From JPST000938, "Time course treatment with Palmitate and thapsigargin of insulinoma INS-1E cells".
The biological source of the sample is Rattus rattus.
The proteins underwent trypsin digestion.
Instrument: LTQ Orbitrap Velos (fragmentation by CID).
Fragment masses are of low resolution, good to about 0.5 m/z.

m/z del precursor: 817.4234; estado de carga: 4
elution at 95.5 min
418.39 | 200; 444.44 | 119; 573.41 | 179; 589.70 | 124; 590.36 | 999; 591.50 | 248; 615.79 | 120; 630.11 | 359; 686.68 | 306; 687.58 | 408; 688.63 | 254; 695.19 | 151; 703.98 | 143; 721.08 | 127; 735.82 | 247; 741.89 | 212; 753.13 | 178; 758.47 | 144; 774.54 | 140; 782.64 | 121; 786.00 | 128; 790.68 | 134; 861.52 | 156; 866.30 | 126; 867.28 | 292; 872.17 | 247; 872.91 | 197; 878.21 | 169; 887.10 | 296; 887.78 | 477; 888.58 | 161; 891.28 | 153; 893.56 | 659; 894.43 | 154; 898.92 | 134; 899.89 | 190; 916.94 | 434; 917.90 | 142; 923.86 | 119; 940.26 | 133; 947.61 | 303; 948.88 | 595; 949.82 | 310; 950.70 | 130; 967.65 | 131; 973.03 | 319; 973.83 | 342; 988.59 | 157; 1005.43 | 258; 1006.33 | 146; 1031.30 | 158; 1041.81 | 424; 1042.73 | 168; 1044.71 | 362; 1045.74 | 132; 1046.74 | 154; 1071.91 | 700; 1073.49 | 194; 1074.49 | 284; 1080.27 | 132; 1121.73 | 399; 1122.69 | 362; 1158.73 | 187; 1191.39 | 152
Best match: [iTRAQ8plex]-LGDPAEYAHLVQM[Oxidation]VIENPFLNGEVIR plus a sodium ion in place of a proton (+21.982 Da), site not determined, 90%
Protein: 3-hydroxyacyl-CoA dehydrogenase type-2 (Hsd17b10, O70351)
Residues: 227-252
Precursor neutral mass: 3265.664 Da
Peak identities:
418.39 | 200 b1; 444.44 | 119 ?; 573.41 | 179 y5; 589.70 | 124 ?; 590.36 | 999 b3; 591.50 | 248 b3 isotope; 615.79 | 120 ?; 630.11 | 359 b9^2; 686.68 | 306 b10^2; 687.58 | 408 y6 or b4; 688.63 | 254 ?; 695.19 | 151 ?; 703.98 | 143 ?; 721.08 | 127 ?; 735.82 | 247 ?; 741.89 | 212 ?; 753.13 | 178 ?; 758.47 | 144 b5; 774.54 | 140 ?; 782.64 | 121 y7-H2O; 786.00 | 128 ?; 790.68 | 134 ?; 861.52 | 156 ?; 866.30 | 126 ?; 867.28 | 292 ?; 872.17 | 247 ?; 872.91 | 197 ?; 878.21 | 169 ?; 887.10 | 296 ?; 887.78 | 477 b6; 888.58 | 161 ?; 891.28 | 153 ?; 893.56 | 659 y23^3; 894.43 | 154 ?; 898.92 | 134 ?; 899.89 | 190 ?; 916.94 | 434 ?; 917.90 | 142 ?; 923.86 | 119 ?; 940.26 | 133 ?; 947.61 | 303 y8; 948.88 | 595 y16^2; 949.82 | 310 ?; 950.70 | 130 ?; 967.65 | 131 ?; 973.03 | 319 ?; 973.83 | 342 ?; 988.59 | 157 ?; 1005.43 | 258 y17^2; 1006.33 | 146 ?; 1031.30 | 158 ?; 1041.81 | 424 ?; 1042.73 | 168 ?; 1044.71 | 362 y9; 1045.74 | 132 y9 isotope; 1046.74 | 154 ?; 1071.91 | 700 ?; 1073.49 | 194 ?; 1074.49 | 284 ?; 1080.27 | 132 ?; 1121.73 | 399 b8; 1122.69 | 362 ?; 1158.73 | 187 y10; 1191.39 | 152 ?